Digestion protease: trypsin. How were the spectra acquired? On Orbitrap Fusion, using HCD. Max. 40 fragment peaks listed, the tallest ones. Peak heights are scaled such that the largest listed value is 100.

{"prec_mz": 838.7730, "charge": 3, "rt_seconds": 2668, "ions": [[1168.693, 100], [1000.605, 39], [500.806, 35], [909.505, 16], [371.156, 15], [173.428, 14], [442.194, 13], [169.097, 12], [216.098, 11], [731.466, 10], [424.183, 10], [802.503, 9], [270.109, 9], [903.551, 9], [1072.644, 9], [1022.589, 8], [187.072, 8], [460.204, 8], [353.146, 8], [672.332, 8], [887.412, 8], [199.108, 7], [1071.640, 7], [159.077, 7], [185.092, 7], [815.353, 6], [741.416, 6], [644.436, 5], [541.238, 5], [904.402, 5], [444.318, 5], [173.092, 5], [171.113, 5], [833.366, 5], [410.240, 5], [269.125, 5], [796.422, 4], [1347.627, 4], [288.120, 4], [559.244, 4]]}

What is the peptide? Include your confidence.
DATTASQSAANTNIPAPTASLSALIK (confidence 0.99)

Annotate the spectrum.
159.077 a2, 169.097 int(PA), 171.113 int(PT-CO), 173.092 int(AT), 187.072 b2, 199.108 int(PT), 216.098 int(SQ), 270.109 b3-H2O, 288.120 b3, 371.156 b4-H2O, 442.194 b5-H2O, 444.318 y4, 460.204 b5, 500.806 y10 2+, 644.436 y6, 731.466 y7, 802.503 y8, 815.353 b9-H2O, 833.366 b9, 903.551 y9, 904.402 b10, 1000.605 y10, 1071.640 y11, 1072.644 y11 isotope, 1168.693 y12